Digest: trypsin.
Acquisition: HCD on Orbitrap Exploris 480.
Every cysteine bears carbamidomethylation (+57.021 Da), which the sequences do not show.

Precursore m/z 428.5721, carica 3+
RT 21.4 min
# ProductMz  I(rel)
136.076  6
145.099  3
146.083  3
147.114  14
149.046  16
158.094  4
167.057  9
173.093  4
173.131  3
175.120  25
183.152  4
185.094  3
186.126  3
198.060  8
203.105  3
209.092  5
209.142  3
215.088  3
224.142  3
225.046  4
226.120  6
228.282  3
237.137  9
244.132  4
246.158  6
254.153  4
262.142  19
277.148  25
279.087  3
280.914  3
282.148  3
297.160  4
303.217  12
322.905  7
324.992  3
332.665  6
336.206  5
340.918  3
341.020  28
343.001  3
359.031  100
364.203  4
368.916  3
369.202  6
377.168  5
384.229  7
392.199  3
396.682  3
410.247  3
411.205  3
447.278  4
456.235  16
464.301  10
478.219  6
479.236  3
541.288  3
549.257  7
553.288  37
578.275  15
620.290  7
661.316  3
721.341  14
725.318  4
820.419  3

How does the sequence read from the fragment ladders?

Precursor record: m/z 428.5721 | charge 3+ | neutral mass 1282.694 Da.

y ladder, read from the C-terminal end, beginning with water plus a proton (19.018):
y1 147.114: +128.096 = K
y2 262.142: +115.028 = D
y3 377.168: +115.026 = D
y4 478.219: +101.051 = T
y5 549.257: +71.038 = A
y6 620.290: +71.033 = A
y7 721.341: +101.051 = T
y8 820.419: +99.078 = V
Last y ion to MH+: 463.28 = a stretch of undetermined residues

Sequence with mass gaps: [463.28]VTAATDDK.

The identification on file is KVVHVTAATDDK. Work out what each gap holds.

463.28 Da is KVVH, whose residues add up to 463.291.
Peptide mass: 1282.688 Da (calculated).

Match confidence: very strong
Marked peaks:
y1 +K 147.114
y2 +D 262.142
y3 +D 377.168
y4 +T 478.219
y5 +A 549.257
y6 +A 620.290
y7 +T 721.341
y8 +V 820.419
y9++ +H 479.236
b4 464.301
y2-H2O 244.132
b4-NH3 447.278
b4-NH3++ 224.142